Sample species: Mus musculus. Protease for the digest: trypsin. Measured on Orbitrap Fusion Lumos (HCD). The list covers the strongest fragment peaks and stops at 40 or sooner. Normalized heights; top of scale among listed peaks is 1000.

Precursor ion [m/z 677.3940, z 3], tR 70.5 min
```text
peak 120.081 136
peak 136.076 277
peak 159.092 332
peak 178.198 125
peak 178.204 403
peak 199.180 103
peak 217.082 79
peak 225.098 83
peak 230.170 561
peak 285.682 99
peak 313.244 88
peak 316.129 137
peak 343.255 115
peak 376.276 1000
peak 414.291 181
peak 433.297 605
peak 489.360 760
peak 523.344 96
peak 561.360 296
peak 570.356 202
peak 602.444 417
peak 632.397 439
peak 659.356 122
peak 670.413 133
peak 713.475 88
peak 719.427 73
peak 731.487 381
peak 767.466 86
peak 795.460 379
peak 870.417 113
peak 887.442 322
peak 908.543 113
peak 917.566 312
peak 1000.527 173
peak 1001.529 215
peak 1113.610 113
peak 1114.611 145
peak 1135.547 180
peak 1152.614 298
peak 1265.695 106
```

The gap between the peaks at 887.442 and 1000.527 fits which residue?
With a residue mass of 113.084, leucine or isoleucine (L/I) matches the gap of 113.085.

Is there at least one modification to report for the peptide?
Yes. On the peptide: a TMT 6/10/11-plex tag on K4 and a TMT 6/10/11-plex tag on K13.

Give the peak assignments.
159.092 = W immonium | 230.170 = whole tag | 316.129 = int. WE | 376.276 = y1 | 489.360 = y2 | 602.444 = y3 | 659.356 = int. GK[TMT6plex]ED | 713.475 = y4-H2O | 731.487 = y4 | 870.417 = b6-NH3 | 887.442 = b6 | 917.566 = y5 | 1000.527 = b7 | 1001.529 = b7 isotope | 1113.610 = b8 | 1114.611 = b8 isotope

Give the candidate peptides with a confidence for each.
NNGK[TMT6plex]EDLIWEILK[TMT6plex]
Confidence in the match: almost certain, 99%
Not ruled out: -

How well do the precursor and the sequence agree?
The m/z calculates to 677.3944, so the error is -0.6 ppm.